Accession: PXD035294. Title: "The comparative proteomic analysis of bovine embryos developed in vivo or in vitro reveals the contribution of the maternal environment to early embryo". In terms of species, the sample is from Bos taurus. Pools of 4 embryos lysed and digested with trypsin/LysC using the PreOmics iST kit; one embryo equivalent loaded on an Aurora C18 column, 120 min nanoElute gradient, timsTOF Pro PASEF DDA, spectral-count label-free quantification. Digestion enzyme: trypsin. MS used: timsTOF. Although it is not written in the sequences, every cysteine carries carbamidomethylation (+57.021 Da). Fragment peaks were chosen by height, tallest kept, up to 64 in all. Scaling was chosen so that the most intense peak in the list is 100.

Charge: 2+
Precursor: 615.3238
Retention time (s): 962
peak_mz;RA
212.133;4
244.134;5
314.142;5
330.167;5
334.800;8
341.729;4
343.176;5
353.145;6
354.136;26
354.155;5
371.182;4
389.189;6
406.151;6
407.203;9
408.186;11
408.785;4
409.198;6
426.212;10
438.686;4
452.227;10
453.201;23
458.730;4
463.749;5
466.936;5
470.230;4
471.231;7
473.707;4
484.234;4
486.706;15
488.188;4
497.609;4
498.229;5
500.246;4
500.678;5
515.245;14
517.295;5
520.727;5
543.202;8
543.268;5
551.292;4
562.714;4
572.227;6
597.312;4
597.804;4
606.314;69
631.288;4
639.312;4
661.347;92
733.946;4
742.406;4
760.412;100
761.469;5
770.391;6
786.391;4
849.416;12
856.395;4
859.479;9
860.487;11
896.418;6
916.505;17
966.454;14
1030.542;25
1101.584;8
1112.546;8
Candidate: QANGVVGSEAAVK (0.99)
Formula: C51H88N16O19 | Theoretical neutral mass: 1228.6412 Da | Precursor mass error: -6.6 ppm | Intensity explained: 59% | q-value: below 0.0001 | From protein: Translocation protein SEC63 homolog (SEC63, A0AAA9TG38) | Position in protein: 633-645 | Species: Bos taurus
Peak identities:
  517.295 y5+
  661.347 y7+
  760.412 y8+
  859.479 y9+
  916.505 y10+
  1030.542 y11+
  1101.584 y12+
  551.292 y12++
  314.142 b3+
  470.230 b5+
  742.406 y8-H2O+
  354.136 b4-NH3+
  452.227 b5-H2O+
  453.201 b5-NH3+
  966.454 b11-H2O+
  606.314 precursor-H2O++